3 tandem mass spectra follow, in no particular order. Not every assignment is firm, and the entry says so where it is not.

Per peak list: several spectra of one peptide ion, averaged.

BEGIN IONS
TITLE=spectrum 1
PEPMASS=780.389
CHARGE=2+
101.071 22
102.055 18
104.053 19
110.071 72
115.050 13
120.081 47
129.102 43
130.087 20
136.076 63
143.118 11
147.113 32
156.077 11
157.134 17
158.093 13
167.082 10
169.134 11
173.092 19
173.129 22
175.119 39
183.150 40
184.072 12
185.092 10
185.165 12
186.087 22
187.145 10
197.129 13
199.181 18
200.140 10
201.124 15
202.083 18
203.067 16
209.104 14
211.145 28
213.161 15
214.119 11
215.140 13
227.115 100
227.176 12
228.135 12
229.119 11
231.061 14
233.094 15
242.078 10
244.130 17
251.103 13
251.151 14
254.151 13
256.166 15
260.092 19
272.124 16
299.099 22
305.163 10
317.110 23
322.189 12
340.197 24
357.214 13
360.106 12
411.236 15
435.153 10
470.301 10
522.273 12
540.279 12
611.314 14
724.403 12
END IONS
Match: GGSDYTAALLAEALHA [confident, 99%]
Modified residues: none
Order not shown by the fragments: Y5-L9, H15-A16
Ion assignments: 227.115: y2, 340.197: y3, 411.236: y4, 540.279: y5, 611.314: y6, 724.403: y7, 115.050: b2, 202.083: b3, 317.110: b4, 209.104: y2-18, 322.189: y3-18, 522.273: y5-18, 184.072: b3-18, 299.099: b4-18, 242.078: internal-GSD-18, 244.130: internal-TAA, 256.166: internal-AAL, 260.092: internal-GSD, 272.124: internal-AEA, 357.214: internal-TAAL, 102.055: Imm-E, 110.071: Imm-H, 136.076: Imm-Y

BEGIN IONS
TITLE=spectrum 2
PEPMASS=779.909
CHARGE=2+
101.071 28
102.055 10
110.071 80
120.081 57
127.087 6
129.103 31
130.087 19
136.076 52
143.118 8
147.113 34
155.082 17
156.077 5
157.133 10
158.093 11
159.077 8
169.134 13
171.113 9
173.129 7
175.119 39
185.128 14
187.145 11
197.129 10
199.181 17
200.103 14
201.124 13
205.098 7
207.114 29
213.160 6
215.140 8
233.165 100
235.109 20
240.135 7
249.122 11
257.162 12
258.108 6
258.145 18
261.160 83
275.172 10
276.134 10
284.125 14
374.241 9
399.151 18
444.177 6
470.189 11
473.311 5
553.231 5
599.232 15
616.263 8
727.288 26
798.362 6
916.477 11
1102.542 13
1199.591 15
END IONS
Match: FLVPGEDAEQVVQK [confident, 99%]
Modified residues: none
Order not shown by the fragments: F1-L2, G5-E6, D7-Q10
Ion assignments: 147.113: y1, 275.172: y2, 374.241: y3, 473.311: y4, 916.477: y8, 1102.542: y10, 1199.591: y11, 261.160: b2, 129.103: y1-18, 130.087: y1-17, 257.162: y2-18, 258.145: y2-17, 233.165: a2, 284.125: internal-PGE, 399.151: internal-PGED, 444.177: internal-DAEQ, 470.189: internal-PGEDA, 599.232: internal-PGEDAE, 101.071: Imm-Q, 102.055: Imm-E, 120.081: Imm-F

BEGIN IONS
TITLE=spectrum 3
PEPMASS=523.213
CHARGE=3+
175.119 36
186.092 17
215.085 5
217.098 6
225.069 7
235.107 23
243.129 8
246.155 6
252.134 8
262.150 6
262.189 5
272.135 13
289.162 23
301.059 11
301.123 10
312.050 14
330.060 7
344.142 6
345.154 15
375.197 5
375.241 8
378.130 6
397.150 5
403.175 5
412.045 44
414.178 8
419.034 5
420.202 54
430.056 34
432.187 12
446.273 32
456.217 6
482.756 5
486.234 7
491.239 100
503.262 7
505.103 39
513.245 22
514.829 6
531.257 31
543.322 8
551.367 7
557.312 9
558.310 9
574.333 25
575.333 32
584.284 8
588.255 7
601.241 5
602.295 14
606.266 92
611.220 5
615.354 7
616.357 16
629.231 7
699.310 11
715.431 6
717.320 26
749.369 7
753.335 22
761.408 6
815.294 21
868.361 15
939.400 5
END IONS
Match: FGGT(+79.97)SVADFDAMNR [likely, 65%] or FGGTS(+79.97)VADFDAMNR [unlikely, 30%]
The peaks do not settle the modification site.
Ion assignments (first sequence): 175.119: y1, 289.162: y2, 420.202: y3, 491.239: y4, 606.266: y5, 753.335: y6, 868.361: y7, 939.400: y8, 629.231: b6, 815.294: b8, 272.135: y2-17, 403.175: y3-17, 588.255: y5-18, 345.154: b4-98, 432.187: b5-98, 531.257: b6-98, 611.220: b6-18, 602.295: b7-98, 717.320: b8-98, 601.241: a6, 378.130: internal-DFD

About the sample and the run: Sample: Escherichia coli. Frag. method: HCD.